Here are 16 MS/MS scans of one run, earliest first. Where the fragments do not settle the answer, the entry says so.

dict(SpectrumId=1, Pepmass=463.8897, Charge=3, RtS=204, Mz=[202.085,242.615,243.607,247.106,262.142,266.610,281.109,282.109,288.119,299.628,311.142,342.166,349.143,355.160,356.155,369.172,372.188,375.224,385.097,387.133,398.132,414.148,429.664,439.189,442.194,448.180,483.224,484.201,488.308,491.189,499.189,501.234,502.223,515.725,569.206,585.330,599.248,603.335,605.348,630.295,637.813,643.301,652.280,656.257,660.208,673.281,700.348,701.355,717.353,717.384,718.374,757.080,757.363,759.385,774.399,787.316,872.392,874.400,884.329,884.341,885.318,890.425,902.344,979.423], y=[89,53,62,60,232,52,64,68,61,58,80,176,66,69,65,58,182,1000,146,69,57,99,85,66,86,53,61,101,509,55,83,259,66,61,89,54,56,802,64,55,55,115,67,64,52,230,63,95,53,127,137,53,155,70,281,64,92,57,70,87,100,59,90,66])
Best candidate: NKEEN(+0.98)GNDLIDK
Probability correct: 90%
Lower-ranked matches: N(+0.98)KEENGNDLIDK (10%)
Localization is not certain.
Modifications: deamidation on N5
Elemental formula: C56H92N16O25
Bond coverage: 8 of 11
Observed mass: 1388.647 Da
Ions assigned, taking the likeliest candidate:
y2: 262.142
y3: 375.224
y4: 488.308
y5: 603.335
y6: 717.384
y7: 774.399
b3: 372.188
b4: 501.234
b6: 673.281
b7: 787.316
b8: 902.344
y5-H2O: 585.330
y6-NH3: 700.348
y7-NH3: 757.363
y8-NH3: 872.392
b3-NH3: 355.160
b4-H2O: 483.224
b4-NH3: 484.201
b5-H2O(2+): 299.628
b6-NH3: 656.257
b8-H2O: 884.341
b8-NH3: 885.318

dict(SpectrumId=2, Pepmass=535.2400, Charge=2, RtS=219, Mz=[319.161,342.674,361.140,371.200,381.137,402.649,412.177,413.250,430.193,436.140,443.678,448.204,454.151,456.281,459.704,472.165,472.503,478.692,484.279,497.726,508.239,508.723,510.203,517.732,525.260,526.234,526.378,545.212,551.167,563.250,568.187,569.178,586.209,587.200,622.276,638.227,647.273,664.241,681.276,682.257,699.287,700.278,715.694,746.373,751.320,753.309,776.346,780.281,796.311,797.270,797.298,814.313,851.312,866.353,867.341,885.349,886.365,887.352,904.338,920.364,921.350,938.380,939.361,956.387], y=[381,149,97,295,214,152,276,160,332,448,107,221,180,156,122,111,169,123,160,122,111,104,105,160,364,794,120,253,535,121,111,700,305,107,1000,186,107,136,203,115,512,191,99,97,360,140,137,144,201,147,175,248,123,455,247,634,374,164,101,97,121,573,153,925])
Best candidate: IAADLNEDGK with an aluminium ion in place of three protons (+23.958 Da) (unlocalised)
Probability correct: 90%
Observed mass: 1068.465 Da
Ions assigned:
y3: 319.161
y4: 472.165
y5: 586.209
y6: 699.287
y7: 814.313
y8: 885.349
y9: 956.387
y9(2+): 478.692
b5: 484.279
b7: 751.320
b8: 866.353
y4-H2O: 454.151
y5-H2O: 568.187
y5-NH3: 569.178
y6-H2O: 681.276
y6-NH3: 682.257
y7-H2O: 796.311
y7-NH3: 797.298
y8-H2O: 867.341
y9-H2O: 938.380
y9-NH3: 939.361
a5: 456.281
parent-H2O(2+): 526.234
internal LNE(+23.96): 381.137

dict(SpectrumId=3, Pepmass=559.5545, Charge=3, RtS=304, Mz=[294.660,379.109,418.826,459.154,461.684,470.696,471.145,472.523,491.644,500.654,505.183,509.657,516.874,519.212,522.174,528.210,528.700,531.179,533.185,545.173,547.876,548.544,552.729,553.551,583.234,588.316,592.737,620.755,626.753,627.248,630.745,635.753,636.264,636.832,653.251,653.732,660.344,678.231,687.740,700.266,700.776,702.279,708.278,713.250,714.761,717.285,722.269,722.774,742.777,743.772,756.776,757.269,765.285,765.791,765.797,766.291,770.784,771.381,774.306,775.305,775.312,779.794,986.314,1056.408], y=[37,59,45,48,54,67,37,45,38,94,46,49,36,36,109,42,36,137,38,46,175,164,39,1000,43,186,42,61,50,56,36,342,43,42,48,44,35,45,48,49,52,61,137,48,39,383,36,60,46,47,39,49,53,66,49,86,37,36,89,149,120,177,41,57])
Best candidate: ENYSQDENAPWASK and a calcium ion in place of two protons (+37.947 Da), position not fixed by the fragments
Probability correct: 40%
Observed mass: 1675.642 Da
Ions assigned:
y5: 588.316
y5(2+): 294.660
y8(2+): 470.696
y9(2+): 528.210
y11(2+): 635.753
y12(2+): 717.285
y13(2+): 774.306
y10-H2O(2+): 583.234
y11-H2O(2+): 626.753
y12-H2O(2+): 708.278
y13-NH3(2+): 765.791
parent-H2O(3+): 553.551
y13-NH3(2+) isotope: 766.291

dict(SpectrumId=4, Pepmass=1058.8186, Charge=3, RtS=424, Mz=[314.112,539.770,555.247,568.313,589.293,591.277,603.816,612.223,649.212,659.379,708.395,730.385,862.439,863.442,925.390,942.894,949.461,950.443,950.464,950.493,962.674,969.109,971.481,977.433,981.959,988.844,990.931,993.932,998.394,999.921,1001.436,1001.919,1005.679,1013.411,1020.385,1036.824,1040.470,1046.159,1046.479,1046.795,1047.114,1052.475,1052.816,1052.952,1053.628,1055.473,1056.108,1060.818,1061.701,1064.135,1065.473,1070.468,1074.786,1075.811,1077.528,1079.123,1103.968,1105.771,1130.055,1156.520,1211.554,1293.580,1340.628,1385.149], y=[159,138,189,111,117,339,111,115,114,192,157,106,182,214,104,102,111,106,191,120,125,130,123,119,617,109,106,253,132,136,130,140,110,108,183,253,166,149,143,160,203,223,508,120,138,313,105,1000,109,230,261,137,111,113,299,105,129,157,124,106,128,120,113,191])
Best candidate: EFNSITC(+57.02)EN(+0.98)EM(+15.99)KPDATLVQSGSTNTNIR selected as M+1
Probability correct: 40%
Lower-ranked matches: EFN(+0.98)SITC(+57.02)ENEM(+15.99)KPDATLVQSGSTNTNIR selected as M+1 (15%)
Observed mass: 3173.434 Da (M+1 peak)
Ions assigned, taking the likeliest candidate:
y8: 862.439
y9: 949.461
y10: 1077.528
b5: 591.277
b16(2+): 942.894
b20(2+): 1156.520
b17-NH3(2+): 990.931
b19-H2O(2+): 1103.968
parent-H2O(3+): 1052.475
parent-NH3(3+): 1052.816
y8 isotope: 863.442
y9 isotope: 950.464

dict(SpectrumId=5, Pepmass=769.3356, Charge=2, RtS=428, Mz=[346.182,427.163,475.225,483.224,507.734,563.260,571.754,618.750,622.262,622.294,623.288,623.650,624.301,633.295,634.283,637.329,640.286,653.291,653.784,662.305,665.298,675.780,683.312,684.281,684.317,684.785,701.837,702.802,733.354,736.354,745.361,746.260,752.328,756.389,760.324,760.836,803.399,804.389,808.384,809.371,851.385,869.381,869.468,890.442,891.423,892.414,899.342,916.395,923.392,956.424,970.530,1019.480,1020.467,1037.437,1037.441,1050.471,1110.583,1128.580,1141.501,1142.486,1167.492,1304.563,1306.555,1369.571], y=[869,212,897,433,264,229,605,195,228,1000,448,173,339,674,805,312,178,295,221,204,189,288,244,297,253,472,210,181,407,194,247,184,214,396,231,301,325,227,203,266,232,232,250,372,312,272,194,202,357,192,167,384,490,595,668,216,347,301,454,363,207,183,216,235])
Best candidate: GIGGSENDWFEGGGR
Probability correct: 99%
Modifications: none
Elemental formula: C65H92N20O24
Bond coverage: 8 of 14
Observed mass: 1536.657 Da
Specificity: one end was not made by the enzyme
Ions assigned:
y4: 346.182
y5: 475.225
y6: 622.294
y7: 808.384
y8: 923.392
y9: 1037.441
y13(2+): 684.281
b9: 916.395
b13: 1306.555
y11-NH3(2+): 618.750
y13-NH3(2+): 675.780
b6-H2O: 483.224
b9-NH3: 899.342
parent-H2O(2+): 760.324
parent-NH3(2+): 760.836
y13(2+) isotope: 684.785

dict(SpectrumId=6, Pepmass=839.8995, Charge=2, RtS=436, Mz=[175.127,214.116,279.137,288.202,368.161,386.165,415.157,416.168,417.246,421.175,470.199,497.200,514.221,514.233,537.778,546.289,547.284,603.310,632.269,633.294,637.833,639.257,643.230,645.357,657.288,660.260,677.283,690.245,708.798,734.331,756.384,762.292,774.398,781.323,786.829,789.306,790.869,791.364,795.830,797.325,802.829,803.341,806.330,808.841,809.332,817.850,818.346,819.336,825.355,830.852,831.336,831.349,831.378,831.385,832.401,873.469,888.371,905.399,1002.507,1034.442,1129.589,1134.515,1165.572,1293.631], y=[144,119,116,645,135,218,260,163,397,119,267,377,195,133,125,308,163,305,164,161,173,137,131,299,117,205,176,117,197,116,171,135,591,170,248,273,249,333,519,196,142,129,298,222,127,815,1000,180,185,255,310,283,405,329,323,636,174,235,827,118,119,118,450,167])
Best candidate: VN(+0.98)GNQYEVEVEEIR
Probability correct: 85%
Lower-ranked matches: VNGN(+0.98)QYEVEVEEIR (15%)
Localization is not certain.
Modifications: deamidation on N2
Elemental formula: C71H111N19O28
Bond coverage: 9 of 13
Observed mass: 1677.784 Da
Ions assigned, taking the likeliest candidate:
y2: 288.202
y3: 417.246
y4: 546.289
y5: 645.357
y6: 774.398
y7: 873.469
y8: 1002.507
y9: 1165.572
y10: 1293.631
b4: 386.165
b5: 514.221
b6: 677.283
b7: 806.330
b8: 905.399
b9: 1034.442
y6-H2O: 756.384
b5-NH3: 497.200
b6-NH3: 660.260
b7-NH3: 789.306
b8-NH3: 888.371
parent-NH3(2+): 831.385
internal N(+0.98)GNQ: 415.157
internal QYE: 421.175

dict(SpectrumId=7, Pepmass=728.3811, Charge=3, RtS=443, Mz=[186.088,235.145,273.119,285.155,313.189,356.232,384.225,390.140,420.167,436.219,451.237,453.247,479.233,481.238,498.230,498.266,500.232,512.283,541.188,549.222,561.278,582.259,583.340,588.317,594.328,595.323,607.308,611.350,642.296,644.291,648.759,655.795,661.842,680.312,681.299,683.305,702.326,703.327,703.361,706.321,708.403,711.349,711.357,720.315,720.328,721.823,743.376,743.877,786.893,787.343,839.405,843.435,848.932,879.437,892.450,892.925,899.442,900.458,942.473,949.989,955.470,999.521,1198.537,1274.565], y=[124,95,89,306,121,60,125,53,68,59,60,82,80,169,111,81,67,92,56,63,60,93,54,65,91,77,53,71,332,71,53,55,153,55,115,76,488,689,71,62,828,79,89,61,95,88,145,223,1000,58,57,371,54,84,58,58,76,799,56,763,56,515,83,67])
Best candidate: GQVVNISYFSTATNSTR(+14.02)PAR
Probability correct: 30%
Observed mass: 2182.121 Da
Ions assigned:
y11(2+): 588.317
y12(2+): 661.842
y13(2+): 743.376
y14(2+): 786.893
y15(2+): 843.435
y16(2+): 900.458
y17(2+): 949.989
y18(2+): 999.521
b2: 186.088
b3: 285.155
b4: 384.225
b5: 498.266
b6: 611.350
b5-NH3: 481.238
b6-NH3: 594.328
a4: 356.232
internal VVN: 313.189
y13(2+) isotope: 743.877

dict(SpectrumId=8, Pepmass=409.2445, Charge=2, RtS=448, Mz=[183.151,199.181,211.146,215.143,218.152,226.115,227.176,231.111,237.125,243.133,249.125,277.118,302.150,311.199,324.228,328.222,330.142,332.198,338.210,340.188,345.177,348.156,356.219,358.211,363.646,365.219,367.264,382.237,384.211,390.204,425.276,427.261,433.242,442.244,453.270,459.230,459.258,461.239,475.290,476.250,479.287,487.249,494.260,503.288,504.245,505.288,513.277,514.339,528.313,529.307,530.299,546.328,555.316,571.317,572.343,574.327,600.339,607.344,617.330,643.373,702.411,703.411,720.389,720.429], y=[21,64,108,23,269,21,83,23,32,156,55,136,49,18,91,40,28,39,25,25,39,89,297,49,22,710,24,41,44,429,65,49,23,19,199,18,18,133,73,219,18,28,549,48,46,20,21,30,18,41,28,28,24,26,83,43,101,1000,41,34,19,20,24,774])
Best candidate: PLLEFAK
Probability correct: 98%
Modifications: none
Elemental formula: C40H64N8O10
Bond coverage: 5 of 6
Observed mass: 816.474 Da
Ions assigned:
y2: 218.152
y3: 365.219
y4: 494.260
y5: 607.344
y6: 720.429
b2: 211.146
b3: 324.228
b4: 453.270
b5: 600.339
y4-H2O: 476.250
a2: 183.151
a4: 425.276
a5: 572.343
internal LL-CO: 199.181
internal LL: 227.176
internal LE: 243.133
internal EF-CO: 249.125
internal EF: 277.118
internal EFA-H2O: 330.142
internal LLE-H2O: 338.210
internal EFA: 348.156
internal LLE: 356.219
internal LEF: 390.204
internal LEFA: 461.239
internal LLEF: 503.288

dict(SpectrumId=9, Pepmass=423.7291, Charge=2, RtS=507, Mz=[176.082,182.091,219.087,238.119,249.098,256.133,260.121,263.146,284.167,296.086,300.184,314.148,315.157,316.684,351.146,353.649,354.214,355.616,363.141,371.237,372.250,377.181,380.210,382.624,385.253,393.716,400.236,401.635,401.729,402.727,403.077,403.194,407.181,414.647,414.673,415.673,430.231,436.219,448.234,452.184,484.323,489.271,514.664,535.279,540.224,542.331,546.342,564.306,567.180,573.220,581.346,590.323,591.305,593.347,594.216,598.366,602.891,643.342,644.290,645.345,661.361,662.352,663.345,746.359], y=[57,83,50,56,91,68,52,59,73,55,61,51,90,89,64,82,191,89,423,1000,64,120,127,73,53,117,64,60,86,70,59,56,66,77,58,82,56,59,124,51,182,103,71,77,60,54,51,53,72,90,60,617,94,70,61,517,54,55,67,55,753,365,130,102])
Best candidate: none found
Observed mass: 845.444 Da

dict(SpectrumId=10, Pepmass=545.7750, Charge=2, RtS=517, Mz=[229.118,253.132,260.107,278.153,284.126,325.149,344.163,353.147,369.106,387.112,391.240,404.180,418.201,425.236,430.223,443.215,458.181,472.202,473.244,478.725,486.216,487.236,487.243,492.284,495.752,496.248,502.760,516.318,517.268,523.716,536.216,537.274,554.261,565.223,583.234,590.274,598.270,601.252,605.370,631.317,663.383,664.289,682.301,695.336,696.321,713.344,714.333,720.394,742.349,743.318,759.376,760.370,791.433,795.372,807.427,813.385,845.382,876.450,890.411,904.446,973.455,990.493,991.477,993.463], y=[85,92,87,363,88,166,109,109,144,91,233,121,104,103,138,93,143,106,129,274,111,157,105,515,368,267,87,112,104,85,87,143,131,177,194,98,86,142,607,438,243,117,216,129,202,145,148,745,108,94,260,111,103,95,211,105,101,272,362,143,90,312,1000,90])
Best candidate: VN(-17.03)SSDLTLMK
Probability correct: 75%
Observed mass: 1089.535 Da
Ions assigned:
y2: 278.153
y3: 391.240
y4: 492.284
y5: 605.370
y6: 720.394
y7: 807.427
y9: 991.477
y9(2+): 496.248
b3: 284.126
y8-H2O: 876.450
y9-H2O: 973.455
y9-H2O(2+): 487.236
b4-H2O: 353.147
b7-H2O: 682.301
internal DL: 229.118
internal N(-17.03)SSD: 387.112

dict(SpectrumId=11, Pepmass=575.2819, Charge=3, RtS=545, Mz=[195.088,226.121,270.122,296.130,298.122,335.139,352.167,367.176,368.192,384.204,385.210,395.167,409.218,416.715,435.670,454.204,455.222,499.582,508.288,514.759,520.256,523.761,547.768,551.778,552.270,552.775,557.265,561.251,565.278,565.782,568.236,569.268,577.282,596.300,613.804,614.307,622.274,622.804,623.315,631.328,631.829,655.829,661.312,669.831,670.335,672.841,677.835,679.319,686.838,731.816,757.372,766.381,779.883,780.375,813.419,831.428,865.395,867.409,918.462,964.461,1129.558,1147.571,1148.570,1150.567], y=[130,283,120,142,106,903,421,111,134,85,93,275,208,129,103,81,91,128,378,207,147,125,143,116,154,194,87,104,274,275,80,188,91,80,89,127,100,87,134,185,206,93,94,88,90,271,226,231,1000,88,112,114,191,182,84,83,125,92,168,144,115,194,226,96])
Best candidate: GHTLVWHSQTPQWF
Probability correct: 99%
Modifications: none
Elemental formula: C82H110N22O20
Bond coverage: 11 of 13
Observed mass: 1722.824 Da
Specificity: one end was not made by the enzyme
Ions assigned:
y2: 352.167
y4: 577.282
b2: 195.088
b3: 296.130
b4: 409.218
b5: 508.288
b7: 831.428
b8: 918.462
b9(2+): 523.761
b10: 1147.571
b11(2+): 622.804
b12(2+): 686.838
b13(2+): 779.883
b7-H2O: 813.419
b9-H2O(2+): 514.759
b10-H2O: 1129.558
b10-H2O(2+): 565.278
b10-NH3(2+): 565.782
b11-H2O(2+): 613.804
b11-NH3(2+): 614.307
b12-H2O(2+): 677.835
internal PQ: 226.121
internal HSQT: 454.204
b10 isotope: 1148.570

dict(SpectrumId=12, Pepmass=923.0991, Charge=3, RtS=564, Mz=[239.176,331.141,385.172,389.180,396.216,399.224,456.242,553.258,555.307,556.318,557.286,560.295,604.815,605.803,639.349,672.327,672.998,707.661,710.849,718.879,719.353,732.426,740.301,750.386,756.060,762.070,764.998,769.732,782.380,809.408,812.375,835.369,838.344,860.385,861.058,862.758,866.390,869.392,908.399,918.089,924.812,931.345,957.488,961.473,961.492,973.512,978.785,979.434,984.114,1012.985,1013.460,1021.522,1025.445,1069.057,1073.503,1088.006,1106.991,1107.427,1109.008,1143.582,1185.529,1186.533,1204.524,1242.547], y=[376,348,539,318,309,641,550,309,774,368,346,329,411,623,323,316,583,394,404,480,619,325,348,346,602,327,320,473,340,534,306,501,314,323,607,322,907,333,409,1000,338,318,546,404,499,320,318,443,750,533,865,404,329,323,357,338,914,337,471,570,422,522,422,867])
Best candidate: GLLDGVGMQSHINADMN(+0.98)GFSGIQNYK
Probability correct: 25%
Lower-ranked matches: GLLDGVGMQSHIN(+0.98)ADMNGFSGIQNYK (10%)
Localization is not certain.
Observed mass: 2766.275 Da
Ions assigned, taking the likeliest candidate:
y7: 809.408
y20(2+): 1106.991
y23(2+): 1242.547
y24(3+): 866.390
b4: 399.224
b5: 456.242
b6: 555.307
b12(2+): 604.815
b17-NH3(2+): 869.392

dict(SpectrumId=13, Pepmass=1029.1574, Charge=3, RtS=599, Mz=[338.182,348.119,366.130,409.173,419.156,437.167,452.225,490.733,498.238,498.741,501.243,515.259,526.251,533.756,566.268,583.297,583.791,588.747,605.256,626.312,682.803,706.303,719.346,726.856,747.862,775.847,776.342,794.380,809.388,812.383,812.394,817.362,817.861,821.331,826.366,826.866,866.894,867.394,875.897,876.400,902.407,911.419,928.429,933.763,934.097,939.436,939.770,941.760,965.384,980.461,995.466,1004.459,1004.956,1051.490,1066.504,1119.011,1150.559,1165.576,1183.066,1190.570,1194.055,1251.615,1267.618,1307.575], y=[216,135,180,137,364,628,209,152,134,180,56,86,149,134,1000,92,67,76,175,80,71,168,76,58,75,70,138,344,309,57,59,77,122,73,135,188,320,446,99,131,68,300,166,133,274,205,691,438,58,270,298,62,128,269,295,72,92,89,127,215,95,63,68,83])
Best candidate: no confident match
Observed mass: 3084.450 Da

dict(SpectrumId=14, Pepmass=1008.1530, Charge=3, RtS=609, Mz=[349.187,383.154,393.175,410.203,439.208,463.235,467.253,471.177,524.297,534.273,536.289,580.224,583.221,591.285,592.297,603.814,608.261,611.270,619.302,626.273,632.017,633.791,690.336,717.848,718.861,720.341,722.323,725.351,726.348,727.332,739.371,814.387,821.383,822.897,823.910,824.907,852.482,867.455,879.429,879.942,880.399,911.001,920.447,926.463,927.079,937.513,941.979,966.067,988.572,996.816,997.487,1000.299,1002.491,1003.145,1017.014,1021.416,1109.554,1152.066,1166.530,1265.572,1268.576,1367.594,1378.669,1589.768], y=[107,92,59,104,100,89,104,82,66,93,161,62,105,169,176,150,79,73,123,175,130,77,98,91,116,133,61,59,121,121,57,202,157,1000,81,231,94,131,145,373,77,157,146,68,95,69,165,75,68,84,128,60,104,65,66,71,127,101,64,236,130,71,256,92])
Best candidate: EN(-17.03)GVEVVHFDGVIPNPTTDVVTEGANMAK
Probability correct: 35%
Observed mass: 3021.437 Da
Ions assigned:
y3: 349.187
y4: 463.235
y5: 534.273
y6: 591.285
y7: 720.341
y8: 821.383
y9: 920.447
y16(2+): 822.897
y17(2+): 879.429
b4: 383.154
b6: 611.270
b11: 1166.530
b12: 1265.572
b13: 1378.669
b15: 1589.768
b22(2+): 1152.066
y16-NH3(2+): 814.387
parent-NH3(3+): 1002.491
internal PNPT: 410.203

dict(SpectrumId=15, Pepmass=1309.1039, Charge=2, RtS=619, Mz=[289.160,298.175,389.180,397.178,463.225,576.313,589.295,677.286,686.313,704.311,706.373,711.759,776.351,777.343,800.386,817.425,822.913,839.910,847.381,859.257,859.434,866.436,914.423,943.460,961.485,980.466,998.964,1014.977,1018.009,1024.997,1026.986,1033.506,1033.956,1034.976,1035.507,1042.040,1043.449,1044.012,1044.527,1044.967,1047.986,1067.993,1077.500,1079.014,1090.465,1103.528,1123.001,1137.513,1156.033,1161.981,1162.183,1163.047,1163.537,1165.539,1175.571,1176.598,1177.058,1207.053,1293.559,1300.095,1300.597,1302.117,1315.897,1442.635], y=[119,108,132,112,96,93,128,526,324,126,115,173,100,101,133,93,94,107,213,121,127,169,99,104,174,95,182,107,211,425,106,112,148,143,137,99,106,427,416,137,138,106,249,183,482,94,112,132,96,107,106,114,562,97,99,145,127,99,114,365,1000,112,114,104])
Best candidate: QYPSLN(+0.98)LYAYDVVNEAVSDDANR
Probability correct: 98%
Modifications: deamidation on N6
Elemental formula: C114H169N29O42
Bond coverage: 10 of 22
Observed mass: 2616.193 Da
Ions assigned:
y2: 289.160
y6: 677.286
y7: 776.351
y8: 847.381
y10: 1090.465
y18(2+): 1014.977
y21(2+): 1163.537
b3: 389.180
b5: 589.295
b6: 704.311
b8: 980.466
b6-H2O: 686.313
b7-NH3: 800.386
b9-H2O: 1033.506
parent-H2O(2+): 1300.095
parent-NH3(2+): 1300.597
internal PSL: 298.175

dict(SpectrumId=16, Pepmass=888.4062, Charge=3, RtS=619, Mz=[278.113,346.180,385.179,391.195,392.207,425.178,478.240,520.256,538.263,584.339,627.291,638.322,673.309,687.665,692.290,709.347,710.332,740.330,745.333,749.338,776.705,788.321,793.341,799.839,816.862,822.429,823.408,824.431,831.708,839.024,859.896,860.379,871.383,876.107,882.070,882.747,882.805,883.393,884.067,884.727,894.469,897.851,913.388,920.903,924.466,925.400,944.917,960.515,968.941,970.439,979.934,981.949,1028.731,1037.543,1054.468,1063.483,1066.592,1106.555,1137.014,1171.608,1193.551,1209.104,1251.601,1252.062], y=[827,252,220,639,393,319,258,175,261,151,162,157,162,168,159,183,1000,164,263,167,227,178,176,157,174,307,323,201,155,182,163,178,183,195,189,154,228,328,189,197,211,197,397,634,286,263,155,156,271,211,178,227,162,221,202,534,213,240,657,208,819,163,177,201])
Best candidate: YNIFYLMHGGGENENTIFSN(+0.98)DVK
Probability correct: 80%
Observed mass: 2662.197 Da
Ions assigned:
y6: 710.332
y7: 823.408
y8: 924.466
y16(2+): 859.896
y17(2+): 925.400
y18(2+): 981.949
y19(2+): 1063.483
y20(2+): 1137.014
y21(2+): 1193.551
b2: 278.113
b3: 391.195
b4: 538.263
b11(2+): 627.291
b16(2+): 920.903
y19-H2O(2+): 1054.468
b4-H2O: 520.256
b13-NH3(2+): 740.330
b17-NH3(2+): 968.941
parent-NH3(3+): 882.747

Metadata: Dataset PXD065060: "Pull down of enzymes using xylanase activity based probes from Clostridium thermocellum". The analysed material came from Acetivibrio thermocellus DSM 2360. Experimental condition: strain: DSM 2360; material: secretome; medium: MTC medium with cellobiose. Proteins were subjected to digestion with trypsin. MS/MS acquired on timsTOF HT.